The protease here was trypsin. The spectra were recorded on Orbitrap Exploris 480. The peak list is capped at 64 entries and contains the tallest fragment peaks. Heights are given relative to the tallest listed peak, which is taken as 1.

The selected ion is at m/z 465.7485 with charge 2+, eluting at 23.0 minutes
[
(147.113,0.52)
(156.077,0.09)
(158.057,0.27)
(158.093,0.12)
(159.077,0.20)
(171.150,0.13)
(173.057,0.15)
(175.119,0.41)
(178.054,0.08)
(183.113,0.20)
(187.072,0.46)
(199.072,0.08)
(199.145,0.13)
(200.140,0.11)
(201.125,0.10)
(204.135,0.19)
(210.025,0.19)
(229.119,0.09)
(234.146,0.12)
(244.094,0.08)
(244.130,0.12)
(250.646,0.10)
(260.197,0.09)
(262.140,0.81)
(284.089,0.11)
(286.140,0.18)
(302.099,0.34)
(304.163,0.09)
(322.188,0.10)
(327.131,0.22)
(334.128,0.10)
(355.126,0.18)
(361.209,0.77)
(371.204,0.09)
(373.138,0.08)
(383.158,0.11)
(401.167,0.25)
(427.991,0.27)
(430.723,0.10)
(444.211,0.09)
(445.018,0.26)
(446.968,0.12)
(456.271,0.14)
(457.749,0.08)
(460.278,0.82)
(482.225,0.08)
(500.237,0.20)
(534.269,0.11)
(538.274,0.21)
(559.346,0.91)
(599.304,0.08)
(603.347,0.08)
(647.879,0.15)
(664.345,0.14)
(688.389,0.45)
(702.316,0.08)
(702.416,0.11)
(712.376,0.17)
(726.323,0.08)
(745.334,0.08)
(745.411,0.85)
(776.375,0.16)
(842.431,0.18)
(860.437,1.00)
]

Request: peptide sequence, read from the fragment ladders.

Taking the precursor at m/z 465.7485 with its charge of 2+, we get a neutral mass of 929.482 Da.

Here is the y series, read from the C-terminus and starting from water plus a proton (19.018):
y1 147.113: +128.095 = K
y2 262.140: +115.027 = D
y3 361.209: +99.069 = V
y4 460.278: +99.069 = V
y5 559.346: +99.068 = V
y6 688.389: +129.043 = E
y7 745.411: +57.022 = G
Intact peptide (MH+) less the final y ion: 185.08 = tentatively A + N, or G + Q, order unknown

Together the steps give {185.08}GEVVVDK, with each open stretch written as its mass.

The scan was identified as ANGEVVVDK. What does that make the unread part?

AN weighs 185.080, for the gap of 185.08.
Its calculated mass is 929.482 Da, and the precursor gives 929.482.

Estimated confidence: firm
Fragment matches:
y1 147.11
y2 262.14
y3 361.21
y4 460.28
y5 559.35
y6 688.39
y7 745.41
y2-H2O 244.13
y8-NH3 842.43
b4-NH3 355.13
a2 158.09
GEV internal 286.14